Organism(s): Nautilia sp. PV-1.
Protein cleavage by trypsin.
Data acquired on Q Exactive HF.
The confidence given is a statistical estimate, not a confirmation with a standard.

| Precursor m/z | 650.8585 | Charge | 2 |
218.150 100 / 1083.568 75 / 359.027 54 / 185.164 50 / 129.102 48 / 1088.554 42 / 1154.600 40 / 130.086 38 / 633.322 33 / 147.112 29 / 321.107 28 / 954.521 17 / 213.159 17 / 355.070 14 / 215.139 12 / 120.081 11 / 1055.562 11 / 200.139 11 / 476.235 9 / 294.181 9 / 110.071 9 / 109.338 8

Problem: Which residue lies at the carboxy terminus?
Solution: Lysine [K].

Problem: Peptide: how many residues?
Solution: Number of residues: 11.

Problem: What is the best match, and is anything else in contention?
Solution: VLVERVEEEAK
How sure: 99%

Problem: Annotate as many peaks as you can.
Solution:
| m/z | ion |
|---|---|
| 129.102 | y1-H2O+ |
| 130.086 | y1-NH3+ |
| 147.112 | y1+ |
| 185.164 | a2+ |
| 200.139 | y2-H2O+ |
| 213.159 | b2+ |
| 218.150 | y2+ |
| 476.235 | y4+ |
| 954.521 | b8+ |
| 1083.568 | b9+ |
| 1088.554 | y9+ |
| 1154.600 | b10+ |